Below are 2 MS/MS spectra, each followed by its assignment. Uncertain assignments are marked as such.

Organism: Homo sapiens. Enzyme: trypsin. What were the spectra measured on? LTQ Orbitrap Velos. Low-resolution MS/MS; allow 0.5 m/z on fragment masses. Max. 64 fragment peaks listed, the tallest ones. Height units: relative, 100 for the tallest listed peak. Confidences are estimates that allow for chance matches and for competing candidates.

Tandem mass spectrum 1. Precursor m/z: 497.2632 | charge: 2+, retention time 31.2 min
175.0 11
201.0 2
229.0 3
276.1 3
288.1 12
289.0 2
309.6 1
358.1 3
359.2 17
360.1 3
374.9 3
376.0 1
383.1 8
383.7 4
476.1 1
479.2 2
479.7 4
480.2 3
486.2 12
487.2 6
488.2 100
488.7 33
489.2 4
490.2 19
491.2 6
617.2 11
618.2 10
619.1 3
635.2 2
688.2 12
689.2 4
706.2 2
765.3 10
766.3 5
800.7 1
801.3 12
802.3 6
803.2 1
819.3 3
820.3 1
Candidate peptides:
* YPNLM[Oxidation]ALR (0.65)
* YP[Oxidation]NLMALR (0.30)
Positional isomers that this scan does not fully resolve.
Taxon: Homo sapiens
Peak assignments for the leading candidate: 175.0 is y1 +R, 288.1 is y2 +L, 359.2 is y3 +A, 635.2 is b5, 706.2 is b6 +A, 819.3 is b7 +L, 358.1 is b3-NH3, 617.2 is b5-H2O, 688.2 is b6-H2O, 801.3 is b7-H2O, 360.1 is y3 M+1, 820.3 is b7 M+1

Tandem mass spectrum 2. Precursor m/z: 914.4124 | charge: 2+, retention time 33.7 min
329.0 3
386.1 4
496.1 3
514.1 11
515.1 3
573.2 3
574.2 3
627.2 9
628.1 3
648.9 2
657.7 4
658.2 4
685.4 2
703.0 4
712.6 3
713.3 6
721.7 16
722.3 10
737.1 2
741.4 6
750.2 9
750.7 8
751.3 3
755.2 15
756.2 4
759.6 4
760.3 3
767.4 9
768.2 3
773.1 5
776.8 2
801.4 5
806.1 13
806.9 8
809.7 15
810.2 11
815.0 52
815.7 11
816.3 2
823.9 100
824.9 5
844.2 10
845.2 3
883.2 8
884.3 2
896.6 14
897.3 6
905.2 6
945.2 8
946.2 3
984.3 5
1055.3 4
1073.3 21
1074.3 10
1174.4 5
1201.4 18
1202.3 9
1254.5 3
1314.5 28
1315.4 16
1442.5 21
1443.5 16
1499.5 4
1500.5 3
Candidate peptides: no reliable match